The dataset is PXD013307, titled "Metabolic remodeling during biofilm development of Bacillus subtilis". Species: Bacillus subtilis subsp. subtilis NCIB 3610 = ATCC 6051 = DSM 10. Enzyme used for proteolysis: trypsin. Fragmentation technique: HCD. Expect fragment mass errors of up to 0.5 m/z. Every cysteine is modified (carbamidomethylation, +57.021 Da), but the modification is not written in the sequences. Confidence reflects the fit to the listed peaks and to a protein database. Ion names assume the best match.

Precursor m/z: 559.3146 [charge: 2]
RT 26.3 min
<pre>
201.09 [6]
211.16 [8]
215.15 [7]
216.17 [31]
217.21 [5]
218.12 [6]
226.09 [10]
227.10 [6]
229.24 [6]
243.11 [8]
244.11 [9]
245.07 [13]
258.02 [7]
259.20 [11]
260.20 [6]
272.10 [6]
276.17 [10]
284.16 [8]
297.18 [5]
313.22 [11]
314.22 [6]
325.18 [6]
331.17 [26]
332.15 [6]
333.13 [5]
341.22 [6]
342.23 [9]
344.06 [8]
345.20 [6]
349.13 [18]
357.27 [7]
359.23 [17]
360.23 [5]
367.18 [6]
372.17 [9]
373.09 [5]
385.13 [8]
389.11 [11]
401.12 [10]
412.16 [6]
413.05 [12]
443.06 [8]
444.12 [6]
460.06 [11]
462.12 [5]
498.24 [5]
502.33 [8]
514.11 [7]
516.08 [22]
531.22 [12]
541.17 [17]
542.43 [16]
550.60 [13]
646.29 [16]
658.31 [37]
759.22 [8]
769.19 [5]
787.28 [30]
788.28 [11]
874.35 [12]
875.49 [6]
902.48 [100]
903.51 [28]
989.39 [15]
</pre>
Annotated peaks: b2 216.17; y2-18 258.02; y2 276.17; b3-18 313.22; b3 331.17; y3-17 372.17; y3 389.11; b4-17 443.06; b4 460.06; y4 502.33; b5-18 or y5-18 541.17; y6 658.31; y7 787.28; y7 isotope 788.28; y8 902.48; y8 isotope 903.51
Candidate: SKDEVGILTR 99%
Chemical formula: C47H84N14O17; Monoisotopic mass: 1116.6139 Da; Precursor mass error: +0.7 ppm; Share of listed intensity explained: 46%; Bond coverage: 6 of 9; Species: Bacillus subtilis; Precursor neutral mass: 1116.615 Da; Order not fixed by the main ion series: S1-K2, V5-G6, T9-R10